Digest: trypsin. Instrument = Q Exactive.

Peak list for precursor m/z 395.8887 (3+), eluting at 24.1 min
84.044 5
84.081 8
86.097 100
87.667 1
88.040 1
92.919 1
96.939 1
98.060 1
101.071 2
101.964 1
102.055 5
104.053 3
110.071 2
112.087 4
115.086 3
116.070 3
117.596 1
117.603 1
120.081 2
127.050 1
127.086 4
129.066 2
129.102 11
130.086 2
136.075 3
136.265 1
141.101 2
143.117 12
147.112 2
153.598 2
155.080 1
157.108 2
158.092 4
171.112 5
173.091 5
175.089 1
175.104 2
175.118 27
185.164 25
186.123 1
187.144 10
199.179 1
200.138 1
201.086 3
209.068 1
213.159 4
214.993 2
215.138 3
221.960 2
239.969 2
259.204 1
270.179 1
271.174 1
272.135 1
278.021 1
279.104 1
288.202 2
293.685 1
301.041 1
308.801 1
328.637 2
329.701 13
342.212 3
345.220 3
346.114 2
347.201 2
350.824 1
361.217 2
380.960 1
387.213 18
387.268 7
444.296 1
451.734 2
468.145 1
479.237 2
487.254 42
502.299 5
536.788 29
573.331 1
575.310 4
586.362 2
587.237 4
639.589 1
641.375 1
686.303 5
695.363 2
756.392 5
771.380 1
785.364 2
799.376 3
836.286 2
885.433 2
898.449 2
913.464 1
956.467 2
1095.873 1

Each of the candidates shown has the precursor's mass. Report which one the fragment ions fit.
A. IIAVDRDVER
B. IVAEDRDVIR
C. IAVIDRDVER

Which one? B, IVAEDRDVIR. Totals of matched b and y ions: 2 for A, 11 for B and 3 for C.

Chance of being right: 0.99
Interpreted peaks:
84.044,Imm-E-H2O
86.097,Imm-L/I
88.040,Imm-D
102.055,Imm-E
112.087,Imm-R-NH3
143.117,int VA-CO
157.108,y1-H2O
158.092,y1-NH3
171.112,int VA
173.091,int AE-CO
175.118,y1
185.164,a2
201.086,int AE
213.159,b2
271.174,y2-NH3
272.135,int DR
288.202,y2
329.701,y5^2
387.213,y6^2
387.268,y3
451.734,y7^2
487.254,y8^2
502.299,y4
536.788,y9^2
641.375,y5-NH3
756.392,y6-NH3
885.433,y7-NH3
898.449,b8
956.467,y8-NH3